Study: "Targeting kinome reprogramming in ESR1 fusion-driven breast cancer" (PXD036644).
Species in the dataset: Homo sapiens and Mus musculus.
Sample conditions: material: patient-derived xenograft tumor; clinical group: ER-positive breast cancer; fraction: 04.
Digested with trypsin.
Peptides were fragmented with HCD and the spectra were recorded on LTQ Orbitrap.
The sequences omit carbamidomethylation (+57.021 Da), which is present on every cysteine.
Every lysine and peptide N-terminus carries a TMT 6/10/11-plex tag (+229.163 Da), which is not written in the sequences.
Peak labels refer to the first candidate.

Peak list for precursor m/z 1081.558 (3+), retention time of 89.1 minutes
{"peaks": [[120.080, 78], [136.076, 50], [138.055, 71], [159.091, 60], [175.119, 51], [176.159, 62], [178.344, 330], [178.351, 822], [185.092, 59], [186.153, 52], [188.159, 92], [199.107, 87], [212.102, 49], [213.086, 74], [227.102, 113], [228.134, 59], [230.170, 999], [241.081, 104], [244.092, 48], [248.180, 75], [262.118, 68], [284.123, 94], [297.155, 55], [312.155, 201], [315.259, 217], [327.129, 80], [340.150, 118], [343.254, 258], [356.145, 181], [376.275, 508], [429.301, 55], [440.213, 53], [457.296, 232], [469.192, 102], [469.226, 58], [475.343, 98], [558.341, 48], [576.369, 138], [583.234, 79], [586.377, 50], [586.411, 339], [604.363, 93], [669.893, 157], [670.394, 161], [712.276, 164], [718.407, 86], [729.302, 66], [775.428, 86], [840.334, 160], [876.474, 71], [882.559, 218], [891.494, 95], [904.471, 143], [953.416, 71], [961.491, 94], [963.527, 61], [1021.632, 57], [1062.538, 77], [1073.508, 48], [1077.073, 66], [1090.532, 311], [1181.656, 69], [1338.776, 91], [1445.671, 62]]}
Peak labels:
y1 +K	376.275
y3 +PL	586.411
y6 +PAQ	882.559
y9 +NWR	1338.776
y9^2+	669.893
y14^2+	963.527
b1 +L	343.254
b2 +N	457.296
b3 +F	604.363
b4 +N	718.407
b5 +G	775.428
b6 +E	904.471
b7 +G	961.491
b8 +E	1090.532
b11 +PEE	1445.671
y7-NH3	1021.632
b8-NH3	1073.508
a1	315.259
a2	429.301
a3	576.369
a6	876.474
a8	1062.538
GEG internal	244.092
GEP internal	284.123
PAQ internal	297.155
EPE internal	356.145
PEEL internal	469.226
F immonium	120.080
W immonium	159.091
cleaved tag	230.170
y9^2+ M+1	670.394
Proposed peptide: LNFNGEGEPEELMVDNWRPAQPLK selected as M+1
Match confidence: 85%
Formula: C139[13C]8H227N35[15N]2O43S
Monoisotopic mass: 3240.6643 Da
From protein: Carbonic anhydrase 2 (CA2, P00918)
Residues: 228-251
Order taken from the database: P9-E10, L12-D15, N16-R18, P19-Q21, P22-L23